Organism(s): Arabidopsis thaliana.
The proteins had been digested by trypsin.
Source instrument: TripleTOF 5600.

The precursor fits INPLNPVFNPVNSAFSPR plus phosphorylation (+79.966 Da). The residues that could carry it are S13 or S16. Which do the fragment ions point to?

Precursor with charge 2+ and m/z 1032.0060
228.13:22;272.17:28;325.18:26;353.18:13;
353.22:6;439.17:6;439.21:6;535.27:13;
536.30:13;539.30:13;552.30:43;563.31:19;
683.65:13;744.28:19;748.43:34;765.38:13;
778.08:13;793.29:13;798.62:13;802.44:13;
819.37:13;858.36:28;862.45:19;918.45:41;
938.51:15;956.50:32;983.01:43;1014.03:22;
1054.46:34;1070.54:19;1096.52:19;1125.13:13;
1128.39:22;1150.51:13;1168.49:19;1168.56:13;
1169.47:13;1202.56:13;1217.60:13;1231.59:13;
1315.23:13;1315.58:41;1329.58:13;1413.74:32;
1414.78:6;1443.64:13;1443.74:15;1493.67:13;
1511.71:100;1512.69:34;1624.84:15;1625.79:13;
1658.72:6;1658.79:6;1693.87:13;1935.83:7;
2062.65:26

Assigned site S16: INPLNPVFNPVNSAFS[Phospho]PR. It is S16, and not S13, that fits y3 at 439.17 and b15 at 1624.84.

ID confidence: 0.98
Labelled peaks: 228.13: b2, 272.17: y2, 325.18: b3, 439.17: y3, 535.27: b5-NH3, 552.30: b5, 744.28: y6, 748.43: b7, 858.36: y7, 918.45: y16++, 956.50: y9-H3PO4, 983.01: p-H3PO4++, 1054.46: y9, 1070.54: y10-H3PO4, 1150.51: y10-H2O, 1168.49: y10, 1217.60: y11-H3PO4, 1315.58: y11, 1413.74: y13-H3PO4, 1493.67: y13-H2O, 1511.71: y13, 1512.69: y13 isotope, 1624.84: b15, 1625.79: y14, 1693.87: b16-H3PO4